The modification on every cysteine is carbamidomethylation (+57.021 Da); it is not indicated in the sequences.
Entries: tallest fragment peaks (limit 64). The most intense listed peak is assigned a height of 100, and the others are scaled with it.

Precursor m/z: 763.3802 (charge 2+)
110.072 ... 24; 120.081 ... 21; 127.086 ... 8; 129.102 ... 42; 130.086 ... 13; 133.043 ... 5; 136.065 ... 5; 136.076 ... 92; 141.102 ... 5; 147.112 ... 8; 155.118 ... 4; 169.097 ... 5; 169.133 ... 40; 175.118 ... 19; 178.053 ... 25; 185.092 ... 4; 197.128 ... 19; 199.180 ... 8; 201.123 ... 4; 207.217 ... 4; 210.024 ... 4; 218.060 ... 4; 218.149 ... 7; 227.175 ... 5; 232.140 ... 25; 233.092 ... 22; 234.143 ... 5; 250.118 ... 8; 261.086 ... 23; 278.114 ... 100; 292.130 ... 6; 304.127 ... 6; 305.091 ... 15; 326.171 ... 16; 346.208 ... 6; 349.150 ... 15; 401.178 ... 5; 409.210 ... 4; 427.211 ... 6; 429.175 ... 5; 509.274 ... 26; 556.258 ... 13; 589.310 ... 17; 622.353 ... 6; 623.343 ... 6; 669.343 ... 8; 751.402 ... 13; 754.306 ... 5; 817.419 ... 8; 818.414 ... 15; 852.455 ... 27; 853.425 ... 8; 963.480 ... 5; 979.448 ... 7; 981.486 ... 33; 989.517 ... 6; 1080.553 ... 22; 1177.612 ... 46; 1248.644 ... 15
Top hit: YNAPVETEIYQAK
Posterior probability: 99%
Mods: none | Molecular formula: C69H104N16O23 | Theoretical neutral mass: 1524.7460 Da | Precursor mass error: -0.1 ppm | Intensity explained: 69% | Backbone bonds with an ion: 11 of 12
Interpreted peaks: y1-H2O at 129.102; y1-NH3 at 130.086; imm(Y) at 136.076; int(AP-CO) at 141.102; y1 at 147.112; int(AP) at 169.097; int(PV-CO) at 169.133; int(PV) at 197.128; y2-NH3 at 201.123; y2 at 218.149; a2 at 250.118; b2-NH3 at 261.086; b2 at 278.114; int(YQ) at 292.130; int(PVE) at 326.171; y3 at 346.208; b3 at 349.150; b4-NH3 at 429.175; y4 at 509.274; int(PVETE) at 556.258; y10^2 at 589.310; y5 at 622.353; int(PVETEI) at 669.343; y6 at 751.402; y7 at 852.455; y8-H2O at 963.480; y8 at 981.486; y9 at 1080.553; y10 at 1177.612; y11 at 1248.644

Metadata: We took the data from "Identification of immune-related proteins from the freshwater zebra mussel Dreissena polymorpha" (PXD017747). Species of origin: Dreissena polymorpha. Proteins were proteolysed with trypsin. Source instrument: Q Exactive HF.